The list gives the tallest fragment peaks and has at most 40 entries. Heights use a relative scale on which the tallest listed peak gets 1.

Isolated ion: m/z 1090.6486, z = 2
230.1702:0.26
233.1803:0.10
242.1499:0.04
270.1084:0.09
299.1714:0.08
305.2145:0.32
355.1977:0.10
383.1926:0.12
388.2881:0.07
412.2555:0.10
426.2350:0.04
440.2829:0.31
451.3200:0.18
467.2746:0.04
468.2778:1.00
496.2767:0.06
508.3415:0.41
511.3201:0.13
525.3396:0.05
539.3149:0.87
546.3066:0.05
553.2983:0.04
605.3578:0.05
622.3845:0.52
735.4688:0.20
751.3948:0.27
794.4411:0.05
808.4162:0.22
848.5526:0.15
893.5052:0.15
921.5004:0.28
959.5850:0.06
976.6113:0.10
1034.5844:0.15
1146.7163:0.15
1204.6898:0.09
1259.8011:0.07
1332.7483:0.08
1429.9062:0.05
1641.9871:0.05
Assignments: 242.1499: internal LQ, 270.1084: internal PDG, 299.1714: internal GLQ, 305.2145: cleaved tag, 383.1926: internal PDGI, 412.2555: internal IGLQ, 440.2829: a1, 451.3200: y1, 468.2778: b1, 496.2767: internal PDGII, 508.3415: y2, 511.3201: a2, 539.3149: b2, 553.2983: internal PDGIIG, 605.3578: y3-17, 622.3845: y3, 735.4688: y4, 751.3948: b4, 808.4162: b5, 848.5526: y5, 893.5052: a6, 921.5004: b6, 959.5850: y6-17, 976.6113: y6, 1034.5844: b7, 1146.7163: y8, 1204.6898: b9, 1259.8011: y9, 1332.7483: b10, 1429.9062: y11, 1641.9871: y13
Best match: [TMTpro]-YAPDGIIGLQLINGK[TMTpro]
Conf.: 99%
Molecular formula: C88[13C]14H168N20[15N]4O27
Calculated mass: 2179.2862 Da
Error: -1.6 ppm
Share of listed intensity explained: 89%
Protein: Glutamate receptor ionotropic, NMDA 1 (Grin1, P35439)
Location: 261-275
Organism: Rattus norvegicus
Measured neutral mass: 2179.283 Da
Order taken from the database: P3-D4, G8-L9

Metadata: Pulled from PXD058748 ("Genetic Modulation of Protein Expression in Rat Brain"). The sample originates from Rattus norvegicus. Whole brain lysed in urea, Lys-C and trypsin digestion, 11-plex or 16-plex TMT labelling, offline basic reversed-phase fractionation, acidic LC-MS/MS on Orbitrap Fusion. The sample: material: whole brain. The enzyme used for digestion was trypsin. For these measurements the instrument was Orbitrap Fusion and fragmentation was done by HCD.